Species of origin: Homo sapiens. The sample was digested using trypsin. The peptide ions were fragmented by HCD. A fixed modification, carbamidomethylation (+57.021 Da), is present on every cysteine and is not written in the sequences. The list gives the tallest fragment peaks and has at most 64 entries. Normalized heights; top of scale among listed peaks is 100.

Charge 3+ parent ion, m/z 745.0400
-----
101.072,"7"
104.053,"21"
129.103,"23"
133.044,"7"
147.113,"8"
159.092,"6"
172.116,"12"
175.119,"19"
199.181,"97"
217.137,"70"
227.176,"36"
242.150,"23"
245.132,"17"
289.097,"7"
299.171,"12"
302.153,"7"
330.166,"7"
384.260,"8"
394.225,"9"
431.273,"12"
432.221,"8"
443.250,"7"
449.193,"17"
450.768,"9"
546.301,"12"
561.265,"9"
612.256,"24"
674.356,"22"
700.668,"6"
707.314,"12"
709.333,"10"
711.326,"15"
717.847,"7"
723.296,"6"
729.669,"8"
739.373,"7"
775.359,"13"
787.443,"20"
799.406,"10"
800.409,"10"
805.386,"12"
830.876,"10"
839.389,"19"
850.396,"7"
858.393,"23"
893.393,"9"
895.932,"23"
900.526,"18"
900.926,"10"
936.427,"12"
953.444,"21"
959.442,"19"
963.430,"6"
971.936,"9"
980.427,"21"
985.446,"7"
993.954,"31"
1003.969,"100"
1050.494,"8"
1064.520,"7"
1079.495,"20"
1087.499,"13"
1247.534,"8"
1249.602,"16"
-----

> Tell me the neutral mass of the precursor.
2232.098 Da; that is (m/z − 1.00728) times 3.

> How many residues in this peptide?
It contains 18 residues.

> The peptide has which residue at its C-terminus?
Arginine [R].

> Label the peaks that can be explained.
175.119: y1 | 432.221: y3 | 561.265: y4 | 805.386: y6 | 936.427: y7 | 1064.520: y8 | 717.847: y11^2 | 775.359: y12^2 | 839.389: y13^2 | 895.932: y14^2 | 953.444: y15^2 | 1003.969: y16^2 | 227.176: b2 | 443.250: b4 | 709.333: y11-NH3^2 | 830.876: y13-NH3^2 | 199.181: a2 | 217.137: internal ML-CO | 242.150: internal LQ | 245.132: internal ML | 330.166: internal ITD | 101.072: Imm-Q | 104.053: Imm-M

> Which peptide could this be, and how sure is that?
LITDLQDQNQKMMLEQER 0.99

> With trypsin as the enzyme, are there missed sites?
1 missed, following K11.